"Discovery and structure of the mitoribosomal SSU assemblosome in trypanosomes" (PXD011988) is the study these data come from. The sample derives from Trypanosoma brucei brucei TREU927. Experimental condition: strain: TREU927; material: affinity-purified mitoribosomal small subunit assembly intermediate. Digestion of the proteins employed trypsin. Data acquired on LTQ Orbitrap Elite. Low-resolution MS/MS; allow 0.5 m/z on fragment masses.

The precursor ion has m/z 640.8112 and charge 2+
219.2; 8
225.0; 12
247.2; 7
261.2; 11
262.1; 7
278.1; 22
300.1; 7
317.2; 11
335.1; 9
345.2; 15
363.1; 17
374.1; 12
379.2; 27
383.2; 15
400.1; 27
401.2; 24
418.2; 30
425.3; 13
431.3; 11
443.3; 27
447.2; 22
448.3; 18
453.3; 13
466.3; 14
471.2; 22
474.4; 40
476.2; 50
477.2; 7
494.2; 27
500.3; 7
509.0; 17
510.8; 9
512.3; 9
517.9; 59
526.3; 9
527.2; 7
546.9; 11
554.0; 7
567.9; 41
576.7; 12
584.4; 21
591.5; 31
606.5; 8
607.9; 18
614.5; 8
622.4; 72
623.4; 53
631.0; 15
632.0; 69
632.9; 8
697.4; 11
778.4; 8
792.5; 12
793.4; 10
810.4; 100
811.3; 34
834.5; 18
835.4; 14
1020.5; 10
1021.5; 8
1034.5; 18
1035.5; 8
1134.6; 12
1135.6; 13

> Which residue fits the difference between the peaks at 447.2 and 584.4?
gap=137.2; residue=histidine (H); residue mass=137.1

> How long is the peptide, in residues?
It has 10 residues.

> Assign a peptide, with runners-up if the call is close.
VFSHPEHWNK
Confidence: almost certain

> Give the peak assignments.
810.4 is y6 | 632.0 is precursor-H2O++ | 517.9 is y8++ | 567.9 is b9++ | 474.4 is y7++ | 811.3 is y6 M+1 | 591.5 is y9++ | 443.3 is a4 | 471.2 is b4 | 447.2 is y3 | 584.4 is y4 | 1034.5 is y8 | 834.5 is b7 | 453.3 is b4-H2O | 1134.6 is b9 | 697.4 is b6 | 261.2 is y2 | 1020.5 is b8 | 510.8 is b8++ | 219.2 is a2 | 1035.5 is y8 M+1 | 1021.5 is b8 M+1 | 247.2 is b2

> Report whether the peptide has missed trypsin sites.
None were missed.